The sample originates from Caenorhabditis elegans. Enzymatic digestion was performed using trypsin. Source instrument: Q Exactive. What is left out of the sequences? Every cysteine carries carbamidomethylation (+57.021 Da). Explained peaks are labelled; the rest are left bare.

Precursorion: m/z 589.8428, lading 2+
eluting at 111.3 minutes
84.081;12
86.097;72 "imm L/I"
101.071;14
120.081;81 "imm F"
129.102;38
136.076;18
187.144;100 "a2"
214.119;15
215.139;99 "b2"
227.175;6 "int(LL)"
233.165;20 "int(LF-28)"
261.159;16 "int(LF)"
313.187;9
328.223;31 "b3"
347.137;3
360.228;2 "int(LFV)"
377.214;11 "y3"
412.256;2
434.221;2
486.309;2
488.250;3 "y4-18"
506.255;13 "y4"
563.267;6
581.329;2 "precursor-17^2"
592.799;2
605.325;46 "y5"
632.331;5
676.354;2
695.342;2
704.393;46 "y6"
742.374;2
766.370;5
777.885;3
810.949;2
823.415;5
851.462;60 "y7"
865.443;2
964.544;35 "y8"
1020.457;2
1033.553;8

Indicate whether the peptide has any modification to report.
No modifications to list.

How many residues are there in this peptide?
It has 10 residues.

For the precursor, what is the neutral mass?
Neutral mass = 2 × (m/z − 1.00728) = 1177.671 Da.

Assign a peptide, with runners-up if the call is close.
TLLFVVETTR (99%)
Likely co-fragmented peptide: FSQMLKPIFLEASEK/3 at m/z 589.98, with y4 (434.221) | y5 (563.267) | y6 (676.354) | y7 (823.415) | y9 (1033.553)